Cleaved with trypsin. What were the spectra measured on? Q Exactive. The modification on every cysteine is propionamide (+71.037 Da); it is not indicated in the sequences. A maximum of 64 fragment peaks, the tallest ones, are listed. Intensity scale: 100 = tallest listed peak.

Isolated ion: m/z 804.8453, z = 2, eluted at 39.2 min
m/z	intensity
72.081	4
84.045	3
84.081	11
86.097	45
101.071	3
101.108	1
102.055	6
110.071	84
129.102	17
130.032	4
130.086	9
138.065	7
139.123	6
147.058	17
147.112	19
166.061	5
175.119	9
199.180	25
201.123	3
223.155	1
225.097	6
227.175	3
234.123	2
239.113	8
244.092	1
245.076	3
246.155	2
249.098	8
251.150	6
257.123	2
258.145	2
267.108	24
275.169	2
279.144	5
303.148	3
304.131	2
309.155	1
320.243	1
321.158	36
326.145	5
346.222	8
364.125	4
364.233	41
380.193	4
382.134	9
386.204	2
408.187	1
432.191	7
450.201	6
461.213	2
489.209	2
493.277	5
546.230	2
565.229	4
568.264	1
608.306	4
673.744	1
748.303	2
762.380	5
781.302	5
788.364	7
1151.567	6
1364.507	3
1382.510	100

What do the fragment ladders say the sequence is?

The neutral mass is 1607.676 Da for the 2+ precursor at m/z 804.8453.

y series (read from the C-terminus; start 19.018, water plus a proton):
y1 147.112: +128.094 = K
y2 321.158: +174.046 = C(+71.04)
y3 450.201: +129.043 = E
y4 565.229: +115.028 = D
y6 781.302: +216.073 = tentatively D + T, or E + S, order unknown
y? 1382.510: +601.208 = a gap, not read here
Between the last y ion and the whole peptide (MH+): 226.17 = possibly L/I + L/I

Start at 1.007 (a proton) and follow the b series from the N-terminus:
b2 227.175: +226.168 = possibly L/I + L/I
b3 364.233: +137.058 = H
b4 493.277: +129.044 = E
b5 608.306: +115.029 = D

Across the two ladders, b 608.306 to the complement of y 781.302: 220.08 = tentatively G + Y, order unknown

These steps get as far as <226.168>HED<220.08><216.073>DECK, leaving the gaps open.

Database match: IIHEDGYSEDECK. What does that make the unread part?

Gap 226.168 -> II (226.168)
Gap 220.08 -> GY (220.085)
Gap 216.073 -> SE (216.075)
Calculated mass 1607.677 Da; observed 1607.676 Da.

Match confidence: 0.99
Peak labels: 84.045 = Imm-E-18 | 84.081 = Imm-K-17 | 86.097 = Imm-L/I | 101.108 = Imm-K | 102.055 = Imm-E | 110.071 = Imm-H | 129.102 = y1-18 | 130.086 = y1-17 | 147.112 = y1 | 199.180 = a2 | 223.155 = IH-28 internal | 227.175 = b2 | 239.113 = HE-28 internal | 245.076 = ED internal | 249.098 = HE-18 internal | 251.150 = IH internal | 267.108 = HE internal | 303.148 = y2-18 | 304.131 = y2-17 | 321.158 = y2 | 346.222 = b3-18 | 364.125 = HED-18 internal | 364.233 = b3 | 380.193 = IHE internal | 382.134 = HED internal | 432.191 = y3-18 | 450.201 = y3 | 493.277 = b4 | 565.229 = y4 | 608.306 = b5 | 748.303 = y12^2 | 781.302 = y6 | 1364.507 = y11-18 | 1382.510 = y11